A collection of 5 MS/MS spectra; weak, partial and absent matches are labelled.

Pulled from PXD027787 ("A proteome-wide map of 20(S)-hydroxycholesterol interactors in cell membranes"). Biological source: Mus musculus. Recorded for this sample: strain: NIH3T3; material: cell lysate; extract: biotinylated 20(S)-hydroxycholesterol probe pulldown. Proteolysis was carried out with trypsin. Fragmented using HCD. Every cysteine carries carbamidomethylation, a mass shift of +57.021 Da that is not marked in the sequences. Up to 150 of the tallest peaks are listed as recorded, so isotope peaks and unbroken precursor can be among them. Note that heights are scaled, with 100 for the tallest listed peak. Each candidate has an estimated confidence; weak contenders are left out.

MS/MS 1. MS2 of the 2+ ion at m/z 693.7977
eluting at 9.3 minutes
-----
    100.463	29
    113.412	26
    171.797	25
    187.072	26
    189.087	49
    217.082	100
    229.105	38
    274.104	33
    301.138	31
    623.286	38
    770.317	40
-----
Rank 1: SEGETIM(ox)SSNMGK, probability 80%; SEGETIMSSNM(ox)GK, probability 5%
Same sequence; the site is what is uncertain.
Peaks accounted for (best match):
217.082 b2
189.087 a2
770.317 y7
623.286 y6
274.104 b3
187.072 internal EG

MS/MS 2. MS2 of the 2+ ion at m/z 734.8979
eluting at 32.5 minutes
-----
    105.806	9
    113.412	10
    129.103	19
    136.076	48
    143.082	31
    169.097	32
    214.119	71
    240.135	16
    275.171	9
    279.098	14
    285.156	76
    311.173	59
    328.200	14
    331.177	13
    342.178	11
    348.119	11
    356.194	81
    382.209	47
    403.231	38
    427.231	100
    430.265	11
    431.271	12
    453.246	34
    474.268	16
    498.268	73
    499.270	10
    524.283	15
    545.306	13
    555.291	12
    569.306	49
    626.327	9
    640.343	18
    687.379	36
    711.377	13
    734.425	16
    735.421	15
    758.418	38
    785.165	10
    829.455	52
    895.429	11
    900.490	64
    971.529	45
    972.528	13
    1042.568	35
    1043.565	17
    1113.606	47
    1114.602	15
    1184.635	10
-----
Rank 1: AAAAAAAAAAAAAAAGAAGK, probability 99%
Peaks accounted for:
427.231 b6
356.194 b5
285.156 b4
498.268 b7
214.119 b3
900.490 y12
829.455 y11
569.306 b8
1113.606 y15
971.529 y13
758.418 y10
403.231 y5
687.379 y9
1042.568 y14
143.082 b2
129.103 y1-H2O
640.343 b9
1043.565 y14 iso1
474.268 y6
1114.602 y15 iso1
328.200 y4-H2O
545.306 y7
711.377 b10
972.528 y13 iso1
1184.635 y16
499.270 b7 iso1
275.171 y3

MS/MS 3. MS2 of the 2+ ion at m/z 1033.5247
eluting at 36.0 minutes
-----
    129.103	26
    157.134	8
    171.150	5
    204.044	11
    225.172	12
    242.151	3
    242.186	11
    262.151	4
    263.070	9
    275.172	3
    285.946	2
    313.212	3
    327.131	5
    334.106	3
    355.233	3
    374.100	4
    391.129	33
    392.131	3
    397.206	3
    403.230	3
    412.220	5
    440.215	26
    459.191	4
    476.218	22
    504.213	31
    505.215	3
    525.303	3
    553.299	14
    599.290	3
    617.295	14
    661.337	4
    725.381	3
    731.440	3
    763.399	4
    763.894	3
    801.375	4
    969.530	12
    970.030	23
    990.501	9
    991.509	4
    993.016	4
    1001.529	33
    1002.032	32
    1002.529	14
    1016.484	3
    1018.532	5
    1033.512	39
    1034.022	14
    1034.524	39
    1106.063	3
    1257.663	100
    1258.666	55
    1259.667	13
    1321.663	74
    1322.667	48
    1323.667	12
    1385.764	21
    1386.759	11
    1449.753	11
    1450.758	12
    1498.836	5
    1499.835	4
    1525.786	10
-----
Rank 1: DM(ox)AGLLKPAACTM(ox)LVSSLR, probability 90%
Peaks accounted for:
1257.663 y12-CH4SO
1321.663 y12
1258.666 y12-CH4SO iso1
1322.667 y12 iso1
391.129 b4
1001.529 precursor-CH4SO^2+
1002.032 precursor-CH4SO^2+ iso1
504.213 b5
440.215 b5-CH4SO
476.218 a5
1385.764 y13-CH4SO
553.299 b6-CH4SO
617.295 b6
1002.529 precursor-CH4SO^2+ iso2
1259.667 y12-CH4SO iso2
1323.667 y12 iso2
1450.758 y13 iso1
1386.759 y13-CH4SO iso1
1449.753 y13
263.070 b2
327.131 b4-CH4SO
1498.836 y14-CH4SO
1018.532 y9-CH4SO
1499.835 y14-CH4SO iso1
661.337 y12^2+
505.215 b5 iso1
334.106 b3
599.290 b6-H2O
725.381 y13^2+
392.131 b4 iso1
242.151 internal AGL
355.233 internal AGLL

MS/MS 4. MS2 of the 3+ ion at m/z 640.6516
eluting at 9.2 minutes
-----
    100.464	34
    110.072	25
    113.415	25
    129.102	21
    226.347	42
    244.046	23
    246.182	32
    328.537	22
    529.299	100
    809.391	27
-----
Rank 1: GRPAPSQDM(ox)GQHLPGEVK, probability 60%
Peaks accounted for:
529.299 y5
246.182 y2
809.391 b8
110.072 immonium H
129.102 y1-H2O

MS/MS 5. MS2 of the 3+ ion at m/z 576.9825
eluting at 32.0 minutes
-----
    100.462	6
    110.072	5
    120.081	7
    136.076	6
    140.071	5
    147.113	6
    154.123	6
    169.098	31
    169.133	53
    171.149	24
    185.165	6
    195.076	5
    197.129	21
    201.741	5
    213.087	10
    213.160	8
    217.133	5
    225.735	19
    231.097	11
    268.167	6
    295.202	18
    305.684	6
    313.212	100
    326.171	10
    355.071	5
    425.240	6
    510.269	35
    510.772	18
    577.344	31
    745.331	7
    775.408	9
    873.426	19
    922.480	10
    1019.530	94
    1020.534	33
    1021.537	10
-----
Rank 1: ETIVAPVPFDFTHKK, probability 90%
Peaks accounted for:
1019.530 y8
510.269 y8^2+
1020.534 y8 iso1
510.772 y8^2+ iso1
231.097 b2
326.171 b3-H2O
922.480 y7
213.087 b2-H2O
1021.537 y8 iso2
775.408 y6
120.081 immonium F
745.331 internal PFDFTH
147.113 y1
425.240 b4-H2O
268.167 internal VAP
110.072 immonium H